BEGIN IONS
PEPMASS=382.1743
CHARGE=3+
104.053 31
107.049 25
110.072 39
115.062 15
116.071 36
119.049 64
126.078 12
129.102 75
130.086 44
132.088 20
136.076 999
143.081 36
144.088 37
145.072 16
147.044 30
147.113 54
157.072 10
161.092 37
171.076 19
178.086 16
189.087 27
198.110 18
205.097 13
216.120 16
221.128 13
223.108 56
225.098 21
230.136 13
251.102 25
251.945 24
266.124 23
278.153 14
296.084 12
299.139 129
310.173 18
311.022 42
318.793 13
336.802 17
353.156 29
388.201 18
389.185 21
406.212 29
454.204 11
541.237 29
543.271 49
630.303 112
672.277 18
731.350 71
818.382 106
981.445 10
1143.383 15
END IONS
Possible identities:
- YYSTSHQMK (99%)
Modified residues: none
Chemical formula: C50H73N13O16S
Calculated monoisotopic mass: 1143.5019 Da
Precursor error: -0.7 ppm
Protein match: NAD(P)H-quinone oxidoreductase subunit K 1 (ndhK1, P19050)
Residues: 193-201
Species: Synechocystis sp.
Residues whose order the peaks leave open: none
Fragment assignments: 104.053 = immonium M, 110.072 = immonium H, 129.102 = y1-H2O, 130.086 = y1-NH3, 136.076 = immonium Y, 147.113 = y1, 161.092 = int. ST-CO, 171.076 = int. ST-H2O, 189.087 = int. ST, 223.108 = int. YS-CO, 225.098 = int. SH, 251.102 = int. YS, 266.124 = int. HQ, 278.153 = y2, 299.139 = a2, 353.156 = int. SHQ, 388.201 = y3-H2O, 389.185 = y3-NH3, 406.212 = y3, 454.204 = int. TSHQ, 543.271 = y4, 630.303 = y5, 731.350 = y6, 818.382 = y7, 981.445 = y8

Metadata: The sample analysed here came from Synechocystis sp. PCC 6803. Digestion of the proteins employed trypsin. The mass spectrometer was Q Exactive HF. Processing: isotope clusters collapsed and converted to charge 1; other peaks left as measured.